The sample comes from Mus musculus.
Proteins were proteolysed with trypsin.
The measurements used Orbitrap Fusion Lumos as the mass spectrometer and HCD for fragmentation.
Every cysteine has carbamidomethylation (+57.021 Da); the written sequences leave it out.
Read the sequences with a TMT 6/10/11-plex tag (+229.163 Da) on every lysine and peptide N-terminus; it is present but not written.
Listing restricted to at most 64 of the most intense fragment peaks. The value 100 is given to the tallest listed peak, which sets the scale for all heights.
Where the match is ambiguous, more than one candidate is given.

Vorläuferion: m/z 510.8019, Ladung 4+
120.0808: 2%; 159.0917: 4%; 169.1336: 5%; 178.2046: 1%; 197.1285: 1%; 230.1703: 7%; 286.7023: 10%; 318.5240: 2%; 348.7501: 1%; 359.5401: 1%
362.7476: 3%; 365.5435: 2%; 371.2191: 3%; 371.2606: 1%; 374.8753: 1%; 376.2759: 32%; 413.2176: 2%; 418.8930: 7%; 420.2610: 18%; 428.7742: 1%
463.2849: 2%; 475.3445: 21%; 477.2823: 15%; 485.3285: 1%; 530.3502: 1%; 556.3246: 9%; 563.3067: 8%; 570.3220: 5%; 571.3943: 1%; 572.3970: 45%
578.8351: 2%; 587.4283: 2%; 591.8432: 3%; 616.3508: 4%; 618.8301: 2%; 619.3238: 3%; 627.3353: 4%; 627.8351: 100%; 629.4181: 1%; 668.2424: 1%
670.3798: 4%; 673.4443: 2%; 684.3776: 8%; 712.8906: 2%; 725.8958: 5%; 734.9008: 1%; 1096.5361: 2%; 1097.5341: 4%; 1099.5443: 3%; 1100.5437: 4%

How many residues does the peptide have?
It contains 11 residues.

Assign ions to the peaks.
immonium W (159.0917); int PV-CO (169.1336); int PV (197.1285); intact tag (230.1703); y3^2 (286.7023); b4^3 (318.5240); b2^2 (362.7476); y1 (376.2759); b6^3 (418.8930); b3^2 (420.2610); y2 (475.3445); b4^2 (477.2823); b5^2 (570.3220); y3 (572.3970); b1 (587.4283); b6-H2O^2 (618.8301); b6-NH3^2 (619.3238); b6^2 (627.8351); y4 (673.4443); b7^2 (684.3776); b8-H2O^2 (725.8958); b8^2 (734.9008)

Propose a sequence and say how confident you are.
#1 KHDNWDLTPVK (near certain)

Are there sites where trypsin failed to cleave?
The chain stayed uncut after K1, which makes 1.

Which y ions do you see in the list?
y1, y2, y3 and y4.